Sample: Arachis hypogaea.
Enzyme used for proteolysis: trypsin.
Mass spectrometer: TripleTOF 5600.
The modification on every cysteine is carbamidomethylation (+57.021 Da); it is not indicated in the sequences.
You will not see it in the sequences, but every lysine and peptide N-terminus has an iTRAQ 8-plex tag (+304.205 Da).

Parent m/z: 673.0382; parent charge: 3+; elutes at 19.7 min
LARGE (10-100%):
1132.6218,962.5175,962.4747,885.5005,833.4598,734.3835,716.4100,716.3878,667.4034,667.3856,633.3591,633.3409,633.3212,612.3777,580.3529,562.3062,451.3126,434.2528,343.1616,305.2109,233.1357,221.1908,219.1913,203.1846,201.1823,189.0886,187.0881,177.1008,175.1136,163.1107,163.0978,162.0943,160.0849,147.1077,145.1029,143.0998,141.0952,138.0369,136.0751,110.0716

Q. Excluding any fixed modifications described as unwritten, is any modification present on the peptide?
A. No, nothing to report.

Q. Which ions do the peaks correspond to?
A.
y1 +K 451.31
y2 +E 580.35
y3 +S 667.39
y5 +FA 885.50
b1 +E 434.25
b2 +Q 562.31
b3 +A 633.36
b4 +T 734.38
b5 +V 833.46
b6 +E 962.52
b8 +IG 1132.62
b4-18 716.39
whole tag 305.21

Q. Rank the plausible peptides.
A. EQATVEIGFASEK
Probability correct: 99%
Other candidates: none

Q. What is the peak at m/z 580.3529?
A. Ion: y2. m/z: 580.3529. Corresponds to the last 2 residues (EK), charge 1+.